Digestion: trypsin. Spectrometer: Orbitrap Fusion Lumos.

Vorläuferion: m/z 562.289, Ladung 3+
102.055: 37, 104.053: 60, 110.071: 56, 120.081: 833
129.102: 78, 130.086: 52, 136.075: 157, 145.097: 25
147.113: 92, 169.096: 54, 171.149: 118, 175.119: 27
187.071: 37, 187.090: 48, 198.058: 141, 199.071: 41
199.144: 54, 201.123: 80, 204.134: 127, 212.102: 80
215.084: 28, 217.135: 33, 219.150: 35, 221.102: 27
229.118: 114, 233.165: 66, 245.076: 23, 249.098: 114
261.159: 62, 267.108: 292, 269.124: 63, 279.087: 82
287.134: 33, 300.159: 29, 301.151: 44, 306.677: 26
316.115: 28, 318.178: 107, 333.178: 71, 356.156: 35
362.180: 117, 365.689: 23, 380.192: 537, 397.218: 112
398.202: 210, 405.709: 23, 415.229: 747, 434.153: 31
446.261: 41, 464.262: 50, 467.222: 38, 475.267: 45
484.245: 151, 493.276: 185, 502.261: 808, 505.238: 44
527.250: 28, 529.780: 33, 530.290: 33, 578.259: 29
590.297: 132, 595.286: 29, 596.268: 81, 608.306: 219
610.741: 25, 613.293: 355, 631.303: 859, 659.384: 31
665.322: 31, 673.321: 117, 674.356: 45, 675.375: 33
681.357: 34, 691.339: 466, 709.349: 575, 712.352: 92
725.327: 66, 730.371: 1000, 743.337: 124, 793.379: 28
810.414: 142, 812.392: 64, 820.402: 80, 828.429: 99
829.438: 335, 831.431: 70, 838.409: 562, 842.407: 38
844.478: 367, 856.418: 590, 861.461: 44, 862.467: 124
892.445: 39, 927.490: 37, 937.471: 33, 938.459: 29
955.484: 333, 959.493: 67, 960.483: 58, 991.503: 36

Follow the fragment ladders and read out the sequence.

Precursor (3+) at m/z 562.289: neutral mass 1683.845 Da.

In the y series, reading runs from the C-terminus and begins at water plus a proton (19.018):
y1 147.113: +128.095 = K
y2 204.134: +57.021 = G
y3 318.178: +114.044 = N
y4 415.229: +97.051 = P
y5 502.261: +87.032 = S
y6 631.303: +129.042 = E
y7 730.371: +99.068 = V
y8 829.438: +99.067 = V
Beyond the last y ion, up to the whole peptide (MH+): 855.41 = an unresolved gap

We read the b series from the N-terminus, starting from a proton (1.007):
b2 267.108: +266.101 = tentatively E + H, order unknown
b3 380.192: +113.084 = L/I
b4 493.276: +113.084 = L/I
b5 608.306: +115.030 = D
b6 709.349: +101.043 = T
b7 856.418: +147.069 = F
b8 955.484: +99.066 = V

Combined: [gap 266.101]LLDTFVVESPNGK. These steps give only the mass of each gap. Read L as L or I.

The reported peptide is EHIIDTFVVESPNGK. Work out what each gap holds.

Gap 266.101 -> EH (266.102)
Calculated mass 1683.847 Da; observed 1683.845 Da.

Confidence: 99%
Ion assignments:
y7 730.371
y6 631.303
F immonium 120.081
y5 502.261
y4 415.229
b7 856.418
b6 709.349
b7-H2O 838.409
b3 380.192
b6-H2O 691.339
y6-H2O 613.293
y8 829.438
b8 955.484
b2 267.108
b5 608.306
y4-NH3 398.202
b4 493.276
b5-H2O 590.297
y2 204.134
int VV-CO 171.149
b3-H2O 362.180
int ID 229.118
b2-H2O 249.098
y4-H2O 397.218
y3 318.178
a7 828.429
y1 147.113
int PN 212.102
int ID-CO 201.123
y1-H2O 129.102
int PNG 269.124
H immonium 110.071
int VV 199.144
y1-NH3 130.086
b4-H2O 475.267
y3-NH3 301.151
a8 927.490
a1 102.055
int SPNG 356.156
a6 681.357
b8-H2O 937.471
y7^2+ 365.689